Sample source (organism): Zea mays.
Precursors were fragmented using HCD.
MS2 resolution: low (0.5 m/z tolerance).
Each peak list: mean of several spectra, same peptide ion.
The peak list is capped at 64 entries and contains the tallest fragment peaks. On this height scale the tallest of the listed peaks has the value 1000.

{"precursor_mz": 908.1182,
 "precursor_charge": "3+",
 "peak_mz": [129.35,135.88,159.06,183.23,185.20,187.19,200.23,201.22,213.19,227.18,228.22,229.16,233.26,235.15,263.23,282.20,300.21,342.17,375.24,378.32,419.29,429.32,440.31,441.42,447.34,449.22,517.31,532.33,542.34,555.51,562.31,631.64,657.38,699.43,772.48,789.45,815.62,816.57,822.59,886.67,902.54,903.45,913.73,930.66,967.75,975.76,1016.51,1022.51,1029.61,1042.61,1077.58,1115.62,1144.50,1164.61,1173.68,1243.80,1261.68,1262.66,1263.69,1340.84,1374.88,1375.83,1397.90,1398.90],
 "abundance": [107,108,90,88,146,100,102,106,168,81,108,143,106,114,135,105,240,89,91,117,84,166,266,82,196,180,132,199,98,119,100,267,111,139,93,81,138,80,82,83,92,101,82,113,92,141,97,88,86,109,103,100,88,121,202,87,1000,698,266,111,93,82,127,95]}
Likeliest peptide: ADFDLLNLPDSFLPSFDFIDGHVK
ID confidence: 99%
Runners-up: none
Modifications: none
Intensity explained: 42%
Cleavages seen: 12 of 23
Peak labels:
y4 440.31
y7 815.62
y8 930.66
y9 1077.58
y10 1164.61
y11 1261.68
y12 1374.88
y17 2+ 967.75
b2 187.19
b4 449.22
b5 562.31
b7 789.45
b8 902.54
y2-H2O 228.22
y2-NH3 229.16
b6-H2O 657.38
a2 159.06
y4 iso1 441.42
y7 iso1 816.57
y11 iso1 1262.66
y12 iso1 1375.83